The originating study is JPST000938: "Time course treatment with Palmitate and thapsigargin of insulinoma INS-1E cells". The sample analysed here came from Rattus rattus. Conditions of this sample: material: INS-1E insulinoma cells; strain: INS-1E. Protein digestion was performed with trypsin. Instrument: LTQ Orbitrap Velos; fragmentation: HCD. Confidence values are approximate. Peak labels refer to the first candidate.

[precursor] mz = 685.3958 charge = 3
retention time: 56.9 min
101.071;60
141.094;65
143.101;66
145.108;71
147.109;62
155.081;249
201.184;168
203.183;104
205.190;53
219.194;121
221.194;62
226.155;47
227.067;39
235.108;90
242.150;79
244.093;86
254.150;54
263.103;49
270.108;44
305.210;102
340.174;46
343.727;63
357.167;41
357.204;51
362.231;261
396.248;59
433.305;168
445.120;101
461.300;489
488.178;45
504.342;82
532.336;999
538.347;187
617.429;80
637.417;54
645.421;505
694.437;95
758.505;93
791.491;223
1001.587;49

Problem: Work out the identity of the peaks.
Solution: 538.347: y2, 637.417: y3, 694.437: y4, 791.491: y5, 396.248: y5 2+, 362.231: b1, 461.300: b2, 532.336: b3, 645.421: b4, 758.505: b5, 1001.587: b7, 433.305: a2, 504.342: a3, 617.429: a4, 155.081: internal-PG, 235.108: internal-DF-CO, 242.150: internal-LQ, 244.093: internal-QD, 254.150: internal-PGV, 263.103: internal-DF, 270.108: internal-DPG, 101.071: imm(Q), 305.210: cleaved tag

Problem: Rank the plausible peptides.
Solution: {"[+304.2054]-GVAILQDFDPGVK[+304.2054]S": "99%"}

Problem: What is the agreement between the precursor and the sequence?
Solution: Error in ppm: -0.7 (calculated m/z 685.3962).

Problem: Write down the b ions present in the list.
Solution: b1, b2, b3, b4, b5 and b7.